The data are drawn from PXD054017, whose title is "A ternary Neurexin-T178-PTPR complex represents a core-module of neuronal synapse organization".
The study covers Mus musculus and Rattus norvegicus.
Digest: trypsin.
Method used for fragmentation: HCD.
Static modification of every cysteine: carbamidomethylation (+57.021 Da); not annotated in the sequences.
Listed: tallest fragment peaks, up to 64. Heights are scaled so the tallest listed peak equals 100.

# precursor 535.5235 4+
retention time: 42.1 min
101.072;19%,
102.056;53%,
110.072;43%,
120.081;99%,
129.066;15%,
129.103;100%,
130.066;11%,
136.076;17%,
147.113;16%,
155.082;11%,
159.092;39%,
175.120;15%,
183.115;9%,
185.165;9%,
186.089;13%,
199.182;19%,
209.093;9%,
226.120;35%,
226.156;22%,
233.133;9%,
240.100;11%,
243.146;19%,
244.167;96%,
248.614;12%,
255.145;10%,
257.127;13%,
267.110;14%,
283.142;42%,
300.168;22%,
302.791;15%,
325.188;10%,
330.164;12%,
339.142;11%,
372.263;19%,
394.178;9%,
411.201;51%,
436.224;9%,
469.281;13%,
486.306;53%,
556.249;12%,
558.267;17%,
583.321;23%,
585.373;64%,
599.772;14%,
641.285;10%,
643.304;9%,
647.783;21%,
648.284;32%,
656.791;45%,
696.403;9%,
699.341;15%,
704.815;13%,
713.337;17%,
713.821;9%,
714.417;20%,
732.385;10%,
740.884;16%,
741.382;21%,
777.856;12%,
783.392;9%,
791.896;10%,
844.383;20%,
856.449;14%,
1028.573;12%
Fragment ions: 147.113 [y1 +K]; 244.167 [y2 +P]; 372.263 [y3 +K]; 486.306 [y4 +N]; 585.373 [y5 +V]; 714.417 [y6 +E]; 1028.573 [y9 +SNL]; 583.321 [y10++ +H]; 740.884 [y12++ +WE]; 155.082 [b2 +PG]; 283.142 [b3 +Q]; 411.201 [b4 +Q]; 558.267 [b5 +F]; 556.249 [b9++]; 599.772 [b10++ +S]; 656.791 [b11++ +N]; 713.337 [b12++ +L]; 777.856 [b13++ +E]; 129.103 [y1-H2O]; 226.156 [y2-H2O]; 469.281 [y4-NH3]; 696.403 [y6-H2O]; 394.178 [b4-NH3]; 647.783 [b11-H2O++]; 648.284 [b11-NH3++]; 704.815 [b12-NH3++]; 255.145 [a3]; 186.089 [int. GQ]; 243.146 [int. NK]; 257.127 [int. QQ]; 267.110 [int. EH]; 339.142 [int. HSN]; 101.072 [immonium Q]; 102.056 [immonium E]; 110.072 [immonium H]; 120.081 [immonium F]; 159.092 [immonium W]; 741.382 [y12++ isotope]
What it could be:
#1 PGQQFTWEHSNLEVNKPK - 99%
Molecular formula: C96H143N27O29; Calculated mass: 2138.0545 Da; Error: +4.9 ppm; Share of listed intensity explained: 76%; Bonds covered: 15 of 17; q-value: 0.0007; Precursor neutral mass: 2138.065 Da; Cleavage: one end was not made by the enzyme